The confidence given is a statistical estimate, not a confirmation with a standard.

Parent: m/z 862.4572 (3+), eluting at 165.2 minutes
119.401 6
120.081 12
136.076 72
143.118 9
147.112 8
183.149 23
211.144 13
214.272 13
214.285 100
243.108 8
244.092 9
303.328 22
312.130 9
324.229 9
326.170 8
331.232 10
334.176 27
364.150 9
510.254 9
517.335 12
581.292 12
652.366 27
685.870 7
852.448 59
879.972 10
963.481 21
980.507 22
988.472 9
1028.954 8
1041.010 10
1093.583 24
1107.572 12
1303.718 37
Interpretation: GGQSISISEFIYPLLQGYDSVALK (90%)
Mods: none
Formula: C119H185N27O37
Calculated monoisotopic mass: 2584.3425 Da
Error: +2.8 ppm
Explained intensity: 60%
Bond coverage: 8 of 23
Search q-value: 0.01
Observed mass: 2584.350 Da
Order taken from the database: G1-Q3, S4-Y12, P13-L14, G17-D19, S20-V21, A22-L23
Fragment assignments: immonium F = 120.081 | immonium Y = 136.076 | y1 = 147.112 | int PL-CO = 183.149 | int PL = 211.144 | b3 = 243.108 | b4-H2O = 312.130 | int PLL = 324.229 | y3 = 331.232 | int SEF = 364.150 | y5 = 517.335 | y12^2 = 652.366 | y8 = 852.448 | y9-NH3 = 963.481 | y9 = 980.507 | b10-H2O = 988.472 | y10 = 1093.583 | y12 = 1303.718

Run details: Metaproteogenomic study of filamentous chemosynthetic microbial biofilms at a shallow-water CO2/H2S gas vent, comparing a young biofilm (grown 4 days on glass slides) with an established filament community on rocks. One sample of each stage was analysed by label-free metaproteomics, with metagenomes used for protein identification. Recorded for this sample: organism: microbial mat metagenome (Epsilon- and Gammaproteobacteria); material: filamentous microbial biofilm; setting: shallow-water marine gas vent, about 3 m depth; extract: total protein, Laemmli buffer and urea, in-gel trypsin digest; method: label-free nanoLC-MS/MS, C18, Q Exactive HF, data-dependent acquisition. Digestion protease: trypsin.